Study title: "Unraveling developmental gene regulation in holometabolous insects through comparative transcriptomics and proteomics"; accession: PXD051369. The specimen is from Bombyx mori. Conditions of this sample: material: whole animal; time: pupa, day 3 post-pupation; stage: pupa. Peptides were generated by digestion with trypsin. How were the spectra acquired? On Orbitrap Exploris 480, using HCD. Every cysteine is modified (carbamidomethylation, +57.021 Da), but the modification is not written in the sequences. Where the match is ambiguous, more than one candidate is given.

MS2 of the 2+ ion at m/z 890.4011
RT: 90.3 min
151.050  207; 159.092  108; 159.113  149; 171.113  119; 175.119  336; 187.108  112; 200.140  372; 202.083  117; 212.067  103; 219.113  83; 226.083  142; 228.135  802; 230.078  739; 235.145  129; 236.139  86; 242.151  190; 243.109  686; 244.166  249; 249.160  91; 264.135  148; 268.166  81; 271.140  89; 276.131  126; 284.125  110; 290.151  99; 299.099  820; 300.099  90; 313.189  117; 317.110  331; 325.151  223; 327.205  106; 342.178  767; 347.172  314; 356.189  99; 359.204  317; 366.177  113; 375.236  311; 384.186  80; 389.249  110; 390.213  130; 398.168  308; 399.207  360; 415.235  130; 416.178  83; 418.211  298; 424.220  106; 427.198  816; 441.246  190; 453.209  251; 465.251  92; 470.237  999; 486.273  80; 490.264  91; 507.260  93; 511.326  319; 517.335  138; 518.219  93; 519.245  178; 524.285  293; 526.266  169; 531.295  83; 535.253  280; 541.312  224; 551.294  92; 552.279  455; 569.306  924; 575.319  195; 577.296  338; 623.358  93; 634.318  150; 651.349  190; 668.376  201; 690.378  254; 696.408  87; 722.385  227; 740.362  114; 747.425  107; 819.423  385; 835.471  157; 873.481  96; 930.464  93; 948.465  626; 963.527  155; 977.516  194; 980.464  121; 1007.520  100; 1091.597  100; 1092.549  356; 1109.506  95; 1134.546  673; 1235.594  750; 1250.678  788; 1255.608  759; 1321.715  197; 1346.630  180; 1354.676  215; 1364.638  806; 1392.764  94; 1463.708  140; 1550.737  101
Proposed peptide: NDSVETWEEISDTVR
How sure: very likely
Other possibilities: nothing close
PTMs: none
Elemental formula: C74H114N20O31
Calculated mass: 1778.7959 Da
Precursor error: -4.6 ppm
Bonds covered: 12 of 14
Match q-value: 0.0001
Protein match: NADH:ubiquinone oxidoreductase intermediate-associated protein 30 domain-containing protein (101739791, A0A8R1WLL6)
Protein's organism: Bombyx mori
Neutral mass: 1778.788 Da
Order not shown by the fragments: N1-D2, T13-V14
Marked peaks:
159.092 immonium W
175.119 y1
202.083 a2
212.067 b2-H2O
230.078 b2
299.099 b3-H2O
317.110 b3
375.236 y3
398.168 b4-H2O
416.178 b4
490.264 y4
577.296 y5
690.378 y6
819.423 y7
930.464 y8-H2O
948.465 y8
1134.546 y9
1235.594 y10
1346.630 y11-H2O
1364.638 y11
1463.708 y12
1550.737 y13